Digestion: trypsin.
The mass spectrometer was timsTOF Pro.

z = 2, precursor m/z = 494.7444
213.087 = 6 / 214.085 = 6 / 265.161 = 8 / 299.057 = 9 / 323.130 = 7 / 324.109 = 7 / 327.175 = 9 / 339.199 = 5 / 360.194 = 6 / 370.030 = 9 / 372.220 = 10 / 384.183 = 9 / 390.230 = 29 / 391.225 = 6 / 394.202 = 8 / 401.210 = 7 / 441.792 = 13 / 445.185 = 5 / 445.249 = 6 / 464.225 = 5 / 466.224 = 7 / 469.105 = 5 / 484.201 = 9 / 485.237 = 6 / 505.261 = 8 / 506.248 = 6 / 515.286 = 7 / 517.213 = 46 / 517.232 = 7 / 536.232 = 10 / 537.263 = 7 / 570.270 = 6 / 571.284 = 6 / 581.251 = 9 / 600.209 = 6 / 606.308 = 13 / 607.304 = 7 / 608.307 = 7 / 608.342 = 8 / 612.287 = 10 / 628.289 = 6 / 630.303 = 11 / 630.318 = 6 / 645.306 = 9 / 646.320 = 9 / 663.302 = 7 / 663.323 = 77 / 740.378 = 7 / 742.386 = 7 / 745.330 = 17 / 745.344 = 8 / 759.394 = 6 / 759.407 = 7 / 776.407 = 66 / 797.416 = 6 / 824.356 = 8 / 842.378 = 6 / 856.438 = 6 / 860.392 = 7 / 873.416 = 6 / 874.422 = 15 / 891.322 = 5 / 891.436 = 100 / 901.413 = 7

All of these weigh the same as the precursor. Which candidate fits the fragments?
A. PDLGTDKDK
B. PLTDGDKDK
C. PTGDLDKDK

(A)

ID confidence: near certain, 99%
Fragment assignments:
- y8+, 891.436
- y6+, 663.323
- y7+, 776.407
- y3+, 390.230
- y8-NH3+, 874.422
- y5+, 606.308
- y3-H2O+, 372.220
- y6-H2O+, 645.306
- b6-H2O+, 581.251
- b8-H2O+, 824.356
- y4+, 505.261
- b5-H2O+, 466.224
- b2+, 213.087
- y7-NH3+, 759.394
- y8-H2O+, 873.416
- b8+, 842.378